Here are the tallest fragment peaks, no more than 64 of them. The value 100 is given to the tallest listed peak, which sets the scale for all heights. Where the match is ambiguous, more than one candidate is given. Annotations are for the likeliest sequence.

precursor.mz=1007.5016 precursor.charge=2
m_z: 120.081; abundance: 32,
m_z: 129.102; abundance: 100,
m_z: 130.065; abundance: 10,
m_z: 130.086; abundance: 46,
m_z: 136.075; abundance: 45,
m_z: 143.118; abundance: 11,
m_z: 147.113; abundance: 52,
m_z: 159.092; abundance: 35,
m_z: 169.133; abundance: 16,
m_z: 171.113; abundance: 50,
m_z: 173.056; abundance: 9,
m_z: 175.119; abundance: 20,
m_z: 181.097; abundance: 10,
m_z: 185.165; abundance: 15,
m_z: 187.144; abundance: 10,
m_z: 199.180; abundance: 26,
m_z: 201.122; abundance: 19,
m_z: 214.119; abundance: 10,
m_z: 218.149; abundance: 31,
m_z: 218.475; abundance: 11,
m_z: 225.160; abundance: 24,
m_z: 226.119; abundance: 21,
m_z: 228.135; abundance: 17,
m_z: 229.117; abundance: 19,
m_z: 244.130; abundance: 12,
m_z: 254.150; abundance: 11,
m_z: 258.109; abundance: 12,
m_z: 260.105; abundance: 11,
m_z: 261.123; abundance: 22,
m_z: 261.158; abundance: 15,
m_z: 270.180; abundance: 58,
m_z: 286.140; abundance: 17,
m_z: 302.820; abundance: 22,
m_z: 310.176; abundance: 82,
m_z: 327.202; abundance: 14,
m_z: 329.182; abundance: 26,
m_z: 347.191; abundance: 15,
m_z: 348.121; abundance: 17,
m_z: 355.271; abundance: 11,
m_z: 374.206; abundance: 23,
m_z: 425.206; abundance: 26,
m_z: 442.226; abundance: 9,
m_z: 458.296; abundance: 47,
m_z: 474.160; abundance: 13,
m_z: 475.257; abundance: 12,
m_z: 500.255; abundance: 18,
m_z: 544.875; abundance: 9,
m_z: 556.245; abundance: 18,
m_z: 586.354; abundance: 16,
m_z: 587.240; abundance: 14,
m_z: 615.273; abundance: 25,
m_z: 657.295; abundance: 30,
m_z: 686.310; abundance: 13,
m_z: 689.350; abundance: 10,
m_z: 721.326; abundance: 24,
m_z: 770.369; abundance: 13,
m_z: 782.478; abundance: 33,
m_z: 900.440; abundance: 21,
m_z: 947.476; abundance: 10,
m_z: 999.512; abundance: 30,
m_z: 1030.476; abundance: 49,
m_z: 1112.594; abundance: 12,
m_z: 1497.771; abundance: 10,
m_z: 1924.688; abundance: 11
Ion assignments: 147.11 [y1 +K]; 310.18 [y2 +Y]; 425.21 [y3 +D]; 556.25 [y4 +M]; 657.30 [y5 +T]; 770.37 [y6 +L]; 1030.48 [y8 +PY]; 171.11 [b2 +LG]; 270.18 [b3 +V]; 129.10 [y1-H2O]; 130.09 [y1-NH3]; 143.12 [a2]; 286.14 [int(LGD)]; 327.20 [int(GVLG)]; 348.12 [int(TMD)]; 374.21 [int(PYL)]; 474.16 [int(GDWD)]; 475.26 [int(PYLT)]; 721.33 [int(PYLTMD)]; 136.08 [imm(Y)]; 159.09 [imm(W)]
Candidate: LGVLGDWDKPYLTMDYK (high, 99%)
Modified residues: none | Elemental formula: C94H140N20O27S | Mass error: -1.5 ppm | Protein: Isoleucine--tRNA ligase (ileS, B4F2T5) | Protein positions: 144-160 | Taxon: Proteus mirabilis | Neutral mass: 2012.989 Da | Stretches of unproven order: L1-G2, L4-K9, P10-Y11
Likely also present: DRVEDATLVLNVGDAVEAK (2+, m/z 1007.53): 218.15 [y2]; 347.19 [y3]; 615.27 [b5]; 686.31 [b6]; 689.35 [y7]; 900.44 [b8]; 999.51 [b9]; 1112.59 [b10]

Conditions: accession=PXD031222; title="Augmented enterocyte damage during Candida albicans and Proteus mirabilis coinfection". Species listed for the study: Candida albicans and Proteus mirabilis HI4320. Enzymatic digestion was performed using trypsin. Which instrument? Q Exactive HF.